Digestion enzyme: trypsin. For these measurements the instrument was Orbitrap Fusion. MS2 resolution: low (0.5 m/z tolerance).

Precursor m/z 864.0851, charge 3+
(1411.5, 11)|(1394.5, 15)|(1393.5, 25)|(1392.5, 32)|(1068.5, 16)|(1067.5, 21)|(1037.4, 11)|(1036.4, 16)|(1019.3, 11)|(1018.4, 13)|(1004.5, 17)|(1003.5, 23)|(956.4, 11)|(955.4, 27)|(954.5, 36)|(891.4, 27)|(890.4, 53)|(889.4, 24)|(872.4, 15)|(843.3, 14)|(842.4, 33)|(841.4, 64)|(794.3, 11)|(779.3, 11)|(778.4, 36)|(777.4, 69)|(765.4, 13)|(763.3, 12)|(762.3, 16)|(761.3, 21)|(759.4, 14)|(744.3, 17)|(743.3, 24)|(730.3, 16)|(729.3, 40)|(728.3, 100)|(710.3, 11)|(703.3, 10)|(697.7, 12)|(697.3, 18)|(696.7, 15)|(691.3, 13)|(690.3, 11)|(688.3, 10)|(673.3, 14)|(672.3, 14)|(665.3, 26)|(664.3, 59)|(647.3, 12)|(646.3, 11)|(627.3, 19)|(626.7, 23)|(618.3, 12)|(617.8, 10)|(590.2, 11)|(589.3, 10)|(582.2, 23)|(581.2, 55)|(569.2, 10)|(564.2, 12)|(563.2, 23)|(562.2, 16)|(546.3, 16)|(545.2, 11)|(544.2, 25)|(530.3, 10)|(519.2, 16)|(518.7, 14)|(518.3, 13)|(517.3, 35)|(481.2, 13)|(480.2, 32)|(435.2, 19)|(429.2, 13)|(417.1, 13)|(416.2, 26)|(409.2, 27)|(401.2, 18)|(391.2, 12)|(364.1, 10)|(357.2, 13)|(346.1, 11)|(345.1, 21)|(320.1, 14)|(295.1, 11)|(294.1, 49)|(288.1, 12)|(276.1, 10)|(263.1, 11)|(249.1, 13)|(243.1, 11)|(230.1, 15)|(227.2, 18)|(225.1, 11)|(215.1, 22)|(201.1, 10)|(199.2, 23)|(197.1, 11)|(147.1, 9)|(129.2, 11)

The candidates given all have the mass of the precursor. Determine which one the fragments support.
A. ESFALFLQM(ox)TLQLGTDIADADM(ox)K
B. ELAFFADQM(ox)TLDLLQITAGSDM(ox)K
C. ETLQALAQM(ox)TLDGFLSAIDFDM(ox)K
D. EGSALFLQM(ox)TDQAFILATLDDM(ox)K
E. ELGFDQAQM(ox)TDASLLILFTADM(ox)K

The peptide is ELGFDQAQM(ox)TDASLLILFTADM(ox)K (E). Series b and y, matched ions: 9 for A, 7 for B, 5 for C, 10 for D and 16 for E.

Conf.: 99%
Identified fragments:
147.1 y1
215.1 a2
225.1 b2-H2O
243.1 b2
276.1 y2-H2O
294.1 y2
391.2 y3-H2O
409.2 y3
429.2 b4-H2O
480.2 y4
481.2 y4 13C
544.2 b5-H2O
545.2 b5-H2O 13C
562.2 b5
581.2 y5
582.2 y5 13C
617.8 b11-H2O^2
626.7 b11^2
672.3 b6-H2O
673.3 b6-NH3
690.3 b6
710.3 y6-H2O
728.3 y6
729.3 y6 13C
743.3 b7-H2O
761.3 b7
841.4 y7
842.4 y7 13C
889.4 b8
954.5 y8
955.4 y8 13C
1018.4 b9-H2O
1019.3 b9-H2O 13C
1036.4 b9
1037.4 b9 13C
1067.5 y9
1068.5 y9 13C